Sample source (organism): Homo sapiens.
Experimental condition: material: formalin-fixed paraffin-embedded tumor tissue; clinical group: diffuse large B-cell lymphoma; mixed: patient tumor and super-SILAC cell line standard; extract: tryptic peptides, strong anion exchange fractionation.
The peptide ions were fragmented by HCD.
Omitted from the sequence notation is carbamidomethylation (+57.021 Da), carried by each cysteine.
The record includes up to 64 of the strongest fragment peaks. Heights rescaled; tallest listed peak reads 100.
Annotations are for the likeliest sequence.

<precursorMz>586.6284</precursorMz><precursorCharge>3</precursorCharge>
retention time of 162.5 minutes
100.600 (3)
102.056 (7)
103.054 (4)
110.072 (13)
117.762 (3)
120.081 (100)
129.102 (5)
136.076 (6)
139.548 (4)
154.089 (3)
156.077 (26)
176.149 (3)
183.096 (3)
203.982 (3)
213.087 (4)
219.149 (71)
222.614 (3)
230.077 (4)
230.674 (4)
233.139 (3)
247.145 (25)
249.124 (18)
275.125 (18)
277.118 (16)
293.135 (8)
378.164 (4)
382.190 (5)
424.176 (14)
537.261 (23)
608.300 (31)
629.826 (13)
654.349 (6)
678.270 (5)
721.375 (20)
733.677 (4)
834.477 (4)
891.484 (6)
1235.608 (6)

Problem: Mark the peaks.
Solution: 156.077 = y1 +H | 293.135 = y2 +H | 424.176 = y3 +M | 537.261 = y4 +L | 608.300 = y5 +A | 721.375 = y6 +L | 834.477 = y7 +L | 891.484 = y8 +G | 1235.608 = y11 +TEN | 247.145 = b2 +FV | 275.125 = y2-H2O | 219.149 = a2 | 249.124 = FE-CO internal | 277.118 = FE internal | 378.164 = FET internal | 382.190 = LMH internal | 102.056 = E immonium | 110.072 = H immonium | 120.081 = F immonium

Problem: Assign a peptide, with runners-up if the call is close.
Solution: FVFETENGLLALMHH
Confidence: 0.99

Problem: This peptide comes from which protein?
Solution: Ubiquitin carboxyl-terminal hydrolase 24 (USP24, Q9UPU5), residues 2473 to 2487.

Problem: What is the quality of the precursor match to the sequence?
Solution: The m/z should be 586.6275 in theory, so the error is +1.5 ppm.

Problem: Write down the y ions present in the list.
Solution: y1, y2, y3, y4, y5, y6, y7, y8 and y11.